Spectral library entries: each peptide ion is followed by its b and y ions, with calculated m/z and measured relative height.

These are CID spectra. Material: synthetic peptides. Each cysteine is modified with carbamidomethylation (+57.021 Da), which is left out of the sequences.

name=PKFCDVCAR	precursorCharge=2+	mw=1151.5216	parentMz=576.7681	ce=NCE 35
m/z 175.119 (10) [y1+] m/z 226.155 (180) [b2+] m/z 246.156 (10) [y2+] m/z 373.223 (140) [b3+]
m/z 374.178 (20) [b6++] m/z 406.187 (70) [y3+] m/z 464.194 (40) [y7++] m/z 505.255 (350) [y4+]
m/z 528.242 (420) [y8++] m/z 533.254 (60) [b4+] m/z 620.282 (130) [y5+] m/z 648.281 (210) [b5+]
m/z 747.349 (40) [b6+] m/z 780.313 (350) [y6+] m/z 907.380 (20) [b7+] m/z 927.381 (999) [y7+]
m/z 978.417 (40) [b8+] m/z 1055.476 (20) [y8+]

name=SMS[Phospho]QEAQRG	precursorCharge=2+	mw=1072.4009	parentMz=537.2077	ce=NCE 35
m/z 219.080 (330) [b2+] m/z 232.140 (420) [y2+] m/z 344.672 (20) [y6++] m/z 360.199 (629) [y3+]
m/z 386.078 (140) [b3+] m/z 428.171 (150) [y7++] m/z 431.236 (929) [y4+] m/z 493.692 (60) [y8++]
m/z 499.692 (819) [b8++] m/z 514.137 (90) [b4+] m/z 560.279 (549) [y5+] m/z 643.179 (300) [b5+]
m/z 688.337 (280) [y6+] m/z 714.216 (90) [b6+] m/z 842.275 (180) [b7+] m/z 855.336 (999) [y7+]

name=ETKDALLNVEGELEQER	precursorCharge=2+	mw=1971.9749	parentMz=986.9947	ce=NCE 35
m/z 304.162 (30) [y2+] m/z 432.220 (170) [y3+] m/z 474.219 (50) [b4+] m/z 492.772 (20) [b9++]
m/z 495.230 (10) [y8++] m/z 544.765 (20) [y9++] m/z 545.257 (60) [b5+] m/z 561.263 (180) [y4+]
m/z 585.804 (30) [b11++] m/z 658.341 (110) [b6+] m/z 674.347 (340) [y5+] m/z 706.867 (30) [b13++]
m/z 771.425 (150) [b7+] m/z 803.389 (60) [y6+] m/z 835.418 (20) [b15++] m/z 860.411 (789) [y7+]
m/z 871.950 (320) [y15++] m/z 885.468 (80) [b8+] m/z 899.939 (20) [b16++] m/z 922.473 (410) [y16++]
m/z 989.453 (30) [y8+] m/z 1088.522 (480) [y9+] m/z 1113.579 (160) [b10+] m/z 1170.600 (40) [b11+]
m/z 1202.565 (999) [y10+] m/z 1299.643 (120) [b12+] m/z 1315.649 (679) [y11+] m/z 1412.727 (90) [b13+]
m/z 1428.733 (250) [y12+] m/z 1499.770 (230) [y13+] m/z 1541.769 (80) [b14+] m/z 1614.797 (140) [y14+]
m/z 1669.828 (30) [b15+] m/z 1798.870 (60) [b16+]

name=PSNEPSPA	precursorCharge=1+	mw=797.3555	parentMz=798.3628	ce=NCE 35
m/z 274.140 (20) [y3+] m/z 299.135 (60) [b3+] m/z 371.193 (549) [y4+] m/z 428.178 (999) [b4+]
m/z 500.235 (50) [y5+] m/z 525.230 (110) [b5+] m/z 612.262 (729) [b6+] m/z 614.278 (80) [y6+]
m/z 701.310 (50) [y7+] m/z 709.315 (50) [b7+]

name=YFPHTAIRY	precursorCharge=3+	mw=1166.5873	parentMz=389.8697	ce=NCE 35
m/z 311.139 (200) [b2+] m/z 312.179 (50) [y5++] m/z 323.653 (10) [b5++] m/z 380.709 (60) [y6++]
m/z 429.235 (999) [y7++] m/z 451.266 (20) [y3+] m/z 493.764 (20) [b8++] m/z 502.769 (80) [y8++]
m/z 522.303 (20) [y4+] m/z 545.251 (30) [b4+] m/z 623.351 (20) [y5+]